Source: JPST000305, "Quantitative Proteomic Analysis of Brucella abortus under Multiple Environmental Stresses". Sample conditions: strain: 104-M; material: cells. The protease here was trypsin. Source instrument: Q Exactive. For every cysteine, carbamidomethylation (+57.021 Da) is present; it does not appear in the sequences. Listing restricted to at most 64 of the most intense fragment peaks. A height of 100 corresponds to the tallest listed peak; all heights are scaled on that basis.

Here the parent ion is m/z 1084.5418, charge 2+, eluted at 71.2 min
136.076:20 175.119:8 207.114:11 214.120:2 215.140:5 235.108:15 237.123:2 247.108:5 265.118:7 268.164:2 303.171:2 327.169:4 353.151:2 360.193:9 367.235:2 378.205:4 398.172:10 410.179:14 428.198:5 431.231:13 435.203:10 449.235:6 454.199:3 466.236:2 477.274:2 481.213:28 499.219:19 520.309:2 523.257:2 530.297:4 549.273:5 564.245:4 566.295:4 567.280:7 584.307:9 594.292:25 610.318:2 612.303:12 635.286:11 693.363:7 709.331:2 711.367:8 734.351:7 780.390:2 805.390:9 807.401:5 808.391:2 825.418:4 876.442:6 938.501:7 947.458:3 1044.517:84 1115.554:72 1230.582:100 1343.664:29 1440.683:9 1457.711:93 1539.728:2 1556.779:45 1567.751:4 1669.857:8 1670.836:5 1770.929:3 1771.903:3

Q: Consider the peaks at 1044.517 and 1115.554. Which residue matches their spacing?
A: Observed difference: 71.037. Matching residue: alanine (A). Residue mass: 71.037.

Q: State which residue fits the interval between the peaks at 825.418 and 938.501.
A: The gap equals 113.083 and corresponds to leucine or isoleucine (L/I), which has a residue mass of 113.084.

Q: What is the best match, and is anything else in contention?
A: AYYTLVNIDAPAAAVAEMER, high

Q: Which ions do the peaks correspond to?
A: 136.076 [imm Y]; 175.119 [y1]; 207.114 [a2]; 214.120 [internal VN]; 215.140 [internal TL]; 235.108 [b2]; 237.123 [internal YT-CO]; 247.108 [internal YT-H2O]; 265.118 [internal YT]; 360.193 [internal YTL-H2O]; 378.205 [internal YTL]; 398.172 [b3]; 435.203 [y3]; 477.274 [internal YTLV]; 481.213 [b4-H2O]; 499.219 [b4]; 549.273 [y11-H2O²⁺]; 564.245 [y4]; 584.307 [a5]; 594.292 [b5-H2O]; 612.303 [b5]; 635.286 [y5]; 693.363 [b6-H2O]; 711.367 [b6]; 734.351 [y6]; 805.390 [y7]; 807.401 [b7-H2O]; 808.391 [b7-NH3]; 825.418 [b7]; 938.501 [b8]; 947.458 [y9]; 1044.517 [y10]; 1115.554 [y11]; 1230.582 [y12]; 1343.664 [y13]; 1440.683 [y14-NH3]; 1457.711 [y14]; 1556.779 [y15]; 1669.857 [y16]

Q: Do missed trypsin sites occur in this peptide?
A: No missed sites.

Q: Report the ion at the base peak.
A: Identity of m/z 1230.582: y12 - the last 12 residues (DAPAAAVAEMER), charge 1+.